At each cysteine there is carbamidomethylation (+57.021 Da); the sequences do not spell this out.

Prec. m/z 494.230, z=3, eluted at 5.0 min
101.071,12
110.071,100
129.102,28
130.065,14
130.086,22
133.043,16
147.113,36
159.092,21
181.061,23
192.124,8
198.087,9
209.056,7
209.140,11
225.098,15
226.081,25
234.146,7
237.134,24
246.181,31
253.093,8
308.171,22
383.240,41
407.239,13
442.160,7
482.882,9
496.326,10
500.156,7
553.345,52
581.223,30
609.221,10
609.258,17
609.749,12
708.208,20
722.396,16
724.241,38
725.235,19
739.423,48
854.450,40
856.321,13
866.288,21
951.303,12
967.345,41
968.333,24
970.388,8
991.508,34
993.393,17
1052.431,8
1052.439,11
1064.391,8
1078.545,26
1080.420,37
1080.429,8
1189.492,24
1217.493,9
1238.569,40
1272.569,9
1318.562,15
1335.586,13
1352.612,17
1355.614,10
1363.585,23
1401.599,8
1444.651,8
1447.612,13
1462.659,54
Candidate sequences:
1. QNCSHDWGIHVK (confidence 0.99)
Mods: only the fixed ones
Calculated mass: 1479.6677 Da
Measured neutral mass: 1479.668 Da
Order not fixed by the main ion series: none
Marked peaks: 101.071 = a1, 110.071 = H immonium, 129.102 = y1-H2O, 130.086 = y1-NH3, 133.043 = C(cam) immonium, 147.113 = y1, 159.092 = W immonium, 192.124 = y3^2+, 209.140 = int HV-CO, 225.098 = b2-H2O, 226.081 = b2-NH3, 237.134 = int HV, 246.181 = y2, 253.093 = int HD, 308.171 = int GIH, 383.240 = y3, 407.239 = int GIHV, 496.326 = y4, 500.156 = int CSHD, 553.345 = y5, 609.221 = b5-H2O, 722.396 = y6-NH3, 724.241 = b6-H2O, 725.235 = b6-NH3, 739.423 = y6, 854.450 = y7, 967.345 = b8-H2O, 968.333 = b8-NH3, 991.508 = y8, 1078.545 = y9, 1080.429 = b9-H2O, 1217.493 = b10-H2O, 1238.569 = y10, 1335.586 = y11-NH3, 1352.612 = y11

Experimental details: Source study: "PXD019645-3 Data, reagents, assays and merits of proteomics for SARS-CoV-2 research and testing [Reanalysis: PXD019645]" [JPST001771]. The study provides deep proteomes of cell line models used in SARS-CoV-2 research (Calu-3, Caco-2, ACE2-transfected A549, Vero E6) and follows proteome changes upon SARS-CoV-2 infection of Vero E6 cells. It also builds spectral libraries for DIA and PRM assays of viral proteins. Sample conditions: material: cells. The protease used was trypsin. Spectra were acquired on Orbitrap Fusion Lumos.